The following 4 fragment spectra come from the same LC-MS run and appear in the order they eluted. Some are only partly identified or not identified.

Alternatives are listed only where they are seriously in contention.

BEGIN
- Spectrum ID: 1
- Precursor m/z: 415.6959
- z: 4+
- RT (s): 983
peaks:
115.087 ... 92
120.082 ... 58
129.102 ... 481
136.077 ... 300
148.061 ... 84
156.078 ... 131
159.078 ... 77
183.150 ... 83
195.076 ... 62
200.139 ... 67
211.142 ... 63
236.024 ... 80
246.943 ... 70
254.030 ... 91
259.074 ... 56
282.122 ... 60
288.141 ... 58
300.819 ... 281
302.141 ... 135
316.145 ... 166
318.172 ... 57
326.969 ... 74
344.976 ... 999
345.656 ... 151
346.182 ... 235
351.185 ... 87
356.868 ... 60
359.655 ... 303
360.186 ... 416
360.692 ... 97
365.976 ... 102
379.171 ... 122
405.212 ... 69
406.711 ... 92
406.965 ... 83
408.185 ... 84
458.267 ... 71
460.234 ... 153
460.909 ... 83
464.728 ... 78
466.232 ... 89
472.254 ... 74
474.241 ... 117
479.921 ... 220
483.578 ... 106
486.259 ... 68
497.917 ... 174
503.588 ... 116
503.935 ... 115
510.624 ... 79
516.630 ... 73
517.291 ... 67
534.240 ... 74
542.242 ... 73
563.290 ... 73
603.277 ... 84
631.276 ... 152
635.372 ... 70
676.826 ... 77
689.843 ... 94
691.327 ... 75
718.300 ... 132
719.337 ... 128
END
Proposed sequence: DHRGDHPLTPGSHYA, probable, 90%
Residues the ladder does not order: D1-G4, D5-H6, G11-A15
Fragment matches: 136.08 imm Y, 156.08 b4 3+, 282.12 b5-H2O 2+, 316.15 y6 2+, 359.66 b6 2+, 408.19 b7 2+, 464.73 b8 2+, 534.24 y5, 631.28 y6, 718.30 b6

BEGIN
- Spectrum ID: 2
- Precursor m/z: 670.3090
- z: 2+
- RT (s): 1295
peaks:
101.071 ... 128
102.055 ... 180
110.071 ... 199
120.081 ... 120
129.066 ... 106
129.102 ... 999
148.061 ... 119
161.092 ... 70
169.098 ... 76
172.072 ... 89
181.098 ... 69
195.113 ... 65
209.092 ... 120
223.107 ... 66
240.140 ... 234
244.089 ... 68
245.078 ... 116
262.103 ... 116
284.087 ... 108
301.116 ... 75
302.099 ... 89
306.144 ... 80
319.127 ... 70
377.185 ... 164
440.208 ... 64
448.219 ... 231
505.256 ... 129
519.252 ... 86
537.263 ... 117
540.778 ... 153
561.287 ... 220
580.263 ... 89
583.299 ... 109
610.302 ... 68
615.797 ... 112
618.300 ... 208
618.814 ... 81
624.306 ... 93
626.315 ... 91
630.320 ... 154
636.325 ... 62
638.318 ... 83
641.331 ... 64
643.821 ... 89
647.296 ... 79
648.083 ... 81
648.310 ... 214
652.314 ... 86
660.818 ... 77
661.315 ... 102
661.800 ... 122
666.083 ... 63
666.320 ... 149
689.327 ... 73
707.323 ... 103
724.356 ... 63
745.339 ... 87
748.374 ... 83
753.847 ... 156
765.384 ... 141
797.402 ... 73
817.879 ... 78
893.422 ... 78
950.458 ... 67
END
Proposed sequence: EPPAAAEVQGAGNE, confident, 99%
Residues the ladder does not order: E1-A6
Fragment matches: 101.07 imm Q, 102.06 a1, 148.06 y1, 209.09 b2-H2O, 244.09 y2-H2O, 245.08 y2-NH3, 262.10 y2, 301.12 y3-H2O, 302.10 y3-NH3, 306.14 b3-H2O, 319.13 y3, 377.19 b4-H2O, 448.22 b5-H2O, 519.25 b6-H2O, 537.26 b6, 638.32 a7, 648.31 b7-H2O, 661.32 precursor-H2O 2+, 661.80 precursor-NH3 2+, 666.32 b7, 765.38 b8, 893.42 b9, 950.46 b10

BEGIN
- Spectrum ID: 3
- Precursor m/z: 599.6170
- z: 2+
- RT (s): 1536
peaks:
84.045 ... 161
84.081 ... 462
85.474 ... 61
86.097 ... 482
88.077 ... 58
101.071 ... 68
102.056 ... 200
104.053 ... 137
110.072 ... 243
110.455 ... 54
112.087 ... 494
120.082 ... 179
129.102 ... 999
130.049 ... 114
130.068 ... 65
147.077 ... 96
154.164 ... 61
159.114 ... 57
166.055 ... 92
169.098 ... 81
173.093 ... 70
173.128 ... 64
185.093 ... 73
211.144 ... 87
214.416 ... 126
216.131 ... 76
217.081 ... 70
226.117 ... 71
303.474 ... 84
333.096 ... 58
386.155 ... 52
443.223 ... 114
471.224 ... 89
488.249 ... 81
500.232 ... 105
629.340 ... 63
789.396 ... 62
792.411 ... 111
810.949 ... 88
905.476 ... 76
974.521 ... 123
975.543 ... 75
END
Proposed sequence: unknown

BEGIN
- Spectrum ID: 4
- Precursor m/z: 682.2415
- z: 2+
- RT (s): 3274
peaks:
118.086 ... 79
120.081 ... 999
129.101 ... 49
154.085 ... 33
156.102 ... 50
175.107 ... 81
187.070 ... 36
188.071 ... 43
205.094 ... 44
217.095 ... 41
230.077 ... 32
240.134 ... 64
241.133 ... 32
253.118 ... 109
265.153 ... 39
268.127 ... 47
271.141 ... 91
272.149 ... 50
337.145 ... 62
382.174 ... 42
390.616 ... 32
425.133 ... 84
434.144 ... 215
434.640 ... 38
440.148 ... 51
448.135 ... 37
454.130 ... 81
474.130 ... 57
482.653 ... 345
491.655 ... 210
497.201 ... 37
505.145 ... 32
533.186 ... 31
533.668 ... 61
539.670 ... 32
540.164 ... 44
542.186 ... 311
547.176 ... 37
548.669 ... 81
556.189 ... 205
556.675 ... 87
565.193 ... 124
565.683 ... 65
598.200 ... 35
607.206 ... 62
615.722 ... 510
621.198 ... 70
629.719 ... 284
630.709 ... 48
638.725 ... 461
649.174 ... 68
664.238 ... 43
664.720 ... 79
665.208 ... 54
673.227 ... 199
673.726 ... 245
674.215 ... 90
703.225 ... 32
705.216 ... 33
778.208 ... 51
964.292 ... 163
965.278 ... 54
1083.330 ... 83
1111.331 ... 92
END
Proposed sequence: no peptide assigned

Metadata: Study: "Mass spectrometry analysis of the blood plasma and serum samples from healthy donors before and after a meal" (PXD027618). Species of origin: Homo sapiens. Healthy donors gave serum before a meal and 3, 5, 7 and 9 h after a meal to follow how microbiota-derived (non-human) peptides in the bloodstream change over time after food intake. Serum peptidomes were searched against a combined human and human-microbiota protein database. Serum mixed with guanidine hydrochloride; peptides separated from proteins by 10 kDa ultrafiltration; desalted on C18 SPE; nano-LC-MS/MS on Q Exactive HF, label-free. Conditions of this sample: material: blood serum; clinical group: healthy; extract: endogenous peptides (below 10 kDa ultrafiltrate, C18 desalted). Enzyme: none (no digestion step). Acquired on Q Exactive HF.